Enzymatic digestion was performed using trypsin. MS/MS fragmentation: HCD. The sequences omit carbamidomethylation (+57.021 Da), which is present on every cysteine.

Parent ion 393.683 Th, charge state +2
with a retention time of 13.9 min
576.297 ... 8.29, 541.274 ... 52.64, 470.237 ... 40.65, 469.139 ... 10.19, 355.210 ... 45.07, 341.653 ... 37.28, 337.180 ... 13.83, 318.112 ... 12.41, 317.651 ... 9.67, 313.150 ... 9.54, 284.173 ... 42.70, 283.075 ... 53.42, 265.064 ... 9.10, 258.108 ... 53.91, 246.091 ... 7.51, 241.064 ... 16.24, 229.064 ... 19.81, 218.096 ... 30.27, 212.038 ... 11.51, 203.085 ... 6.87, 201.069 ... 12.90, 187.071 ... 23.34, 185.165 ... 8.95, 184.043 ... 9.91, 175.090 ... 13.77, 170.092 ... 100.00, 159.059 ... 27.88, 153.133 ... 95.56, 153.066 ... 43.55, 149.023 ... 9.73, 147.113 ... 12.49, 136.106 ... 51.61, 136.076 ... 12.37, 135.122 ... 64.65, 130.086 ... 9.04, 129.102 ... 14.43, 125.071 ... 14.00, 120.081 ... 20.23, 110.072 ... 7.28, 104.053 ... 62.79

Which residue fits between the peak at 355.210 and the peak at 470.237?
With a residue mass of 115.027, aspartate (D) matches the gap of 115.027.

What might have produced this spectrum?
#1 NMADAMK(+6): confident, 99%

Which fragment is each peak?
y1 = 153.133, y2 = 284.173, y3 = 355.210, y4 = 470.237, y5 = 541.274, b2 = 246.091, y1-H2O = 135.122, y1-NH3 = 136.106, b2-NH3 = 229.064, a2 = 218.096, int. MA-CO = 175.090, int. AD = 187.071, int. MA = 203.085, int. ADA = 258.108, int. MAD = 318.112, imm. M = 104.053

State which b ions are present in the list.
b2.

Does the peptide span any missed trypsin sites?
There are none.